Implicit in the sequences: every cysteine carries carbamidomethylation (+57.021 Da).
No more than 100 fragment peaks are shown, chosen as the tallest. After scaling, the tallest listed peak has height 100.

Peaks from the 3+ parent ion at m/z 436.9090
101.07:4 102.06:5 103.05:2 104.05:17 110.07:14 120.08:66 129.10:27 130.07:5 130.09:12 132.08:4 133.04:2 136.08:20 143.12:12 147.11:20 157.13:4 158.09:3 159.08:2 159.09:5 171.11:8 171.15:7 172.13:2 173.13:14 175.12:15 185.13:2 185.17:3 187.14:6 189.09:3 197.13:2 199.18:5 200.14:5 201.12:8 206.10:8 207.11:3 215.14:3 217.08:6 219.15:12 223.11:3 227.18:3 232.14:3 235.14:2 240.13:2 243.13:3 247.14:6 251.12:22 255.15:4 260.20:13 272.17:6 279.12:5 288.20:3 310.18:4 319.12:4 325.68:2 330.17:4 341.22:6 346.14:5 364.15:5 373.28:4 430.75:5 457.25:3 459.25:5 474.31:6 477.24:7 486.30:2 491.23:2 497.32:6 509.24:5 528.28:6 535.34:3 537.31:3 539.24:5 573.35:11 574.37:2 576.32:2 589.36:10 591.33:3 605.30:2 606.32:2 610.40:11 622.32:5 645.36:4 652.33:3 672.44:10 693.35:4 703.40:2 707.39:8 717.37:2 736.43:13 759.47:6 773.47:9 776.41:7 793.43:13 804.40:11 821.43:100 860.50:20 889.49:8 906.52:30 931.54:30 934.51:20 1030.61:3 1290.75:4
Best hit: MFVASYIRPPK - 0.99
Theoretical neutral mass: 1307.7060 Da | Error: -0.6 ppm | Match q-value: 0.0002 | Precursor neutral mass: 1307.705 Da | Order taken from the database: M1-F2
Peak identities:
104.05  imm M
120.08  imm F
129.10  y1-H2O
130.09  y1-NH3
136.08  imm Y
147.11  y1
171.11  y3^2
251.12  a2
279.12  b2
341.22  y3
430.75  y7^2
497.32  y4
610.40  y5
773.47  y6
860.50  y7
931.54  y8
1030.61  y9

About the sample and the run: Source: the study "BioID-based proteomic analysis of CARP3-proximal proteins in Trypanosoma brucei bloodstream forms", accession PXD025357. Sample origin: Trypanosoma brucei. Recorded for this sample: material: cells; time: bloodstream form. Protein digestion was performed with trypsin. Spectra were acquired on Q Exactive. The peak lists were processed by MaxQuant, which moves fragments of known charge to their 1+ m/z.